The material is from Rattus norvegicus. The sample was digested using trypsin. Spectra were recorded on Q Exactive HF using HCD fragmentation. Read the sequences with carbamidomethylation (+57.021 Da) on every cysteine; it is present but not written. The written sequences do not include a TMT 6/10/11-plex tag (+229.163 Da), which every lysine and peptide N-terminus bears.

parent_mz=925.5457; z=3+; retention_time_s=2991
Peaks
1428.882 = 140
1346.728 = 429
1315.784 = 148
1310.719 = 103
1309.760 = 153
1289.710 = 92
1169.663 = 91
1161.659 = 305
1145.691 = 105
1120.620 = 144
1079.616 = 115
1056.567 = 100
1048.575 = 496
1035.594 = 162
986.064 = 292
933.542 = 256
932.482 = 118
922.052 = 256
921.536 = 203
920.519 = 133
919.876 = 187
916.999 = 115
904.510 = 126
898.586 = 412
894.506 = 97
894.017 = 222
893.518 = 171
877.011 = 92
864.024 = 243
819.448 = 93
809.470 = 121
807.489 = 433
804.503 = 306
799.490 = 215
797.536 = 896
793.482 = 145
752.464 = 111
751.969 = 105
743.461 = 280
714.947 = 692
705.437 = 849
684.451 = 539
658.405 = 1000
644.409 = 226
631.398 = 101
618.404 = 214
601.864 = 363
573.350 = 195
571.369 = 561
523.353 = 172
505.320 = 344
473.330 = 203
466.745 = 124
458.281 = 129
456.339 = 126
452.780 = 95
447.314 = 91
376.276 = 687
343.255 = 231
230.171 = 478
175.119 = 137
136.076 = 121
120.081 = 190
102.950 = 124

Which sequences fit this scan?
SKTELQGLIGQLDEVSLEK
Estimated probability: 99%

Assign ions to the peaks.
y1 at 376.276 | y2 at 505.320 | y3 at 618.404 | y4 at 705.437 | y5 at 804.503 | y6 at 933.542 | y7 at 1048.575 | y8 at 1161.659 | y9 at 1289.710 | y10 at 1346.728 | b4(2+) at 452.780 | b6 at 1145.691 | b6(2+) at 573.350 | b7(2+) at 601.864 | b8 at 1315.784 | b8(2+) at 658.405 | b9 at 1428.882 | b9(2+) at 714.947 | b10(2+) at 743.461 | b11(2+) at 807.489 | b12(2+) at 864.024 | b13(2+) at 921.536 | b14(2+) at 986.064 | b15(2+) at 1035.594 | parent-17(3+) at 919.876 | tag ion at 230.171